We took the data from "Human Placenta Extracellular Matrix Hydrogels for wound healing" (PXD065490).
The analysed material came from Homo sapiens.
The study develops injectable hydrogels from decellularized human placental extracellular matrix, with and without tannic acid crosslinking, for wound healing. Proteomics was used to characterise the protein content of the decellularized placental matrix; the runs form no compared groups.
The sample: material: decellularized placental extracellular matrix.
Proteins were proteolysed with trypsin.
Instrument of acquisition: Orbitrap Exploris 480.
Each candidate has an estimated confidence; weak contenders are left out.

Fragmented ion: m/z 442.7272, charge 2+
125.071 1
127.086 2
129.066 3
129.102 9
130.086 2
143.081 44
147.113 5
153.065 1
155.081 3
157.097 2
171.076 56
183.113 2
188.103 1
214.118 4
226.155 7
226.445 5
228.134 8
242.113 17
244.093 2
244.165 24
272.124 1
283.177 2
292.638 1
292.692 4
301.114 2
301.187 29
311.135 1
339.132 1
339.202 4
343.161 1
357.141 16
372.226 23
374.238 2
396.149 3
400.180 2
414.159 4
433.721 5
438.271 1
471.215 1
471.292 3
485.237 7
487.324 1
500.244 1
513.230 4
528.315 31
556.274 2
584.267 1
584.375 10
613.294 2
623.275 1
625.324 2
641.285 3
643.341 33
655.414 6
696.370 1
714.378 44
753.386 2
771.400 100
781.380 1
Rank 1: [Carbamyl]-TPSPSQPK - 85%; another sequence or form - 15%
Theoretical neutral mass: 883.4399 Da | Precursor error: -0.1 ppm | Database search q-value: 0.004 | From protein: Sister chromatid cohesion protein PDS5 homolog B (PDS5B, Q9NTI5) | Observed mass: 883.440 Da | Residues the ladder does not order: T1-P2, S3-S5
Matched peaks:
125.071 1 ?
127.086 2 ?
129.066 3 ?
129.102 9 y1-H2O
130.086 2 y1-NH3
143.081 44 ?
147.113 5 y1
153.065 1 ?
155.081 3 ?
157.097 2 ?
171.076 56 ?
183.113 2 ?
188.103 1 ?
214.118 4 a2
226.155 7 y2-H2O
226.445 5 ?
228.134 8 ?
242.113 17 b2
244.093 2 ?
244.165 24 y2
272.124 1 internal SPS
283.177 2 ?
292.638 1 ?
292.692 4 ?
301.114 2 ?
301.187 29 ?
311.135 1 b3-H2O
339.132 1 ?
339.202 4 ?
343.161 1 ?
357.141 16 ?
372.226 23 y3
374.238 2 ?
396.149 3 ?
400.180 2 internal SPSQ
414.159 4 ?
433.721 5 precursor-H2O++
438.271 1 ?
471.215 1 ?
471.292 3 ?
485.237 7 a5
487.324 1 ?
500.244 1 ?
513.230 4 b5
528.315 31 ?
556.274 2 ?
584.267 1 ?
584.375 10 ?
613.294 2 a6
623.275 1 b6-H2O
625.324 2 y6-H2O
641.285 3 b6
643.341 33 y6
655.414 6 ?
696.370 1 ?
714.378 44 ?
753.386 2 ?
771.400 100 ?
781.380 1 ?